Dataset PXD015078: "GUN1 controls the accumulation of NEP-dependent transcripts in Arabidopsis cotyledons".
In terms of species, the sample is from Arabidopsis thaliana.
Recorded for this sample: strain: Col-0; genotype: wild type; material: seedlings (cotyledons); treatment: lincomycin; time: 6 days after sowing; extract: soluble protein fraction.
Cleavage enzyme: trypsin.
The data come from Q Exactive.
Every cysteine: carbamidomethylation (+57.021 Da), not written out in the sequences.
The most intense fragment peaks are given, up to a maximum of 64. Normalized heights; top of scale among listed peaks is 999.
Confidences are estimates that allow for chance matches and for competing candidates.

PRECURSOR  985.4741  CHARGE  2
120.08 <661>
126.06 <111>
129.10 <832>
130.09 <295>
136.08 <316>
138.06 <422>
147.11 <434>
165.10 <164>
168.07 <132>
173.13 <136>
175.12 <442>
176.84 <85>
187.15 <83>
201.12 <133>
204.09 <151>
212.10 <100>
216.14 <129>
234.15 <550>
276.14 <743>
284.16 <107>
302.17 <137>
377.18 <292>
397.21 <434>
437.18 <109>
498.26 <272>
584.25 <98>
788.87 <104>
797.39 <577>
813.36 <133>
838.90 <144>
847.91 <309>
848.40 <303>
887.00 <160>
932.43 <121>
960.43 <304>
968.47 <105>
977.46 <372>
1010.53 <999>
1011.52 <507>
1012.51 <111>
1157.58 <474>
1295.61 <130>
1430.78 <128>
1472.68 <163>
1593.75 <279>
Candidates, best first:
- FQTPSDHFPTSNLTYSK [very strong]
Calculated monoisotopic mass: 1968.9218 Da
Precursor error: +6.0 ppm
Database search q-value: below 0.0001
Measured neutral mass: 1968.934 Da
Residues whose order the peaks leave open: F1-Q2, P4-H7, P9-L13
Annotation: 147.11 (y1); 234.15 (y2); 397.21 (y3); 498.26 (y4); 1010.53 (y9); 1157.58 (y10); 1593.75 (y14); 797.39 (y14 2+); 847.91 (y15 2+); 276.14 (b2); 377.18 (b3); 813.36 (b7); 960.43 (b8); 1472.68 (b13); 129.10 (y1-H2O); 130.09 (y1-NH3); 216.14 (y2-H2O); 788.87 (y14-NH3 2+); 838.90 (y15-H2O 2+); 932.43 (a8); 584.25 (internal PSDHF); 120.08 (imm(F)); 136.08 (imm(Y))